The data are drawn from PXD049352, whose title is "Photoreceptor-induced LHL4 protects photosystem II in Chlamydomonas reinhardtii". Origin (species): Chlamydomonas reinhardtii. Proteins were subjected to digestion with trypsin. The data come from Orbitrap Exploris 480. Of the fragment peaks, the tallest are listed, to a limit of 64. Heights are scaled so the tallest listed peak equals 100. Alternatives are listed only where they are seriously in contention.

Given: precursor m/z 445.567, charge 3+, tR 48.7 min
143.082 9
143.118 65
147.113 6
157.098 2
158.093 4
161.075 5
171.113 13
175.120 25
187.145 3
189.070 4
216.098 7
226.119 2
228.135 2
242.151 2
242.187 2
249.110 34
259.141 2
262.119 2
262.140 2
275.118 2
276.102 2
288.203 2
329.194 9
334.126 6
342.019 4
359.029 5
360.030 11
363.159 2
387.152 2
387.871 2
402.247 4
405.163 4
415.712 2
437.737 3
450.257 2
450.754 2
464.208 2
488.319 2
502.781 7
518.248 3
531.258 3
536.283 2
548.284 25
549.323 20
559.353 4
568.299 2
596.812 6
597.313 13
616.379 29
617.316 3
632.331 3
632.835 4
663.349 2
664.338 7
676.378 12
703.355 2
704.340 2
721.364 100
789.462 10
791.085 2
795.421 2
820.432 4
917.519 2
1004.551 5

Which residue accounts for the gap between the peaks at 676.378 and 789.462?
Gap: 113.084 | Match: leucine or isoleucine (L/I) | Residue mass: 113.084

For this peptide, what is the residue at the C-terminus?
R, that is, arginine.

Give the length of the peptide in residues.
The peptide has 12 residues.

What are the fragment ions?
143.082 b2
158.093 y1-NH3
175.120 y1
226.119 y3(2+)
276.102 GMS internal
450.257 y7-H2O(2+)
450.754 y7-NH3(2+)
502.781 y8(2+)
531.258 y4-NH3
548.284 y4
568.299 y9(2+)
596.812 y10(2+)
632.331 y11(2+)
632.835 y11(2+)+i
676.378 y5
789.462 y6
917.519 y7
1004.551 y8

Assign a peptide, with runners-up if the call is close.
AAGMSQLKPFER (0.99)
Looks chimeric with: AVGDFNLR, 2+, precursor 446.24. Ions: b2 171.113, b3 228.135, y2 288.203, y3 402.247, y5 664.338, y6 721.364, y7 820.432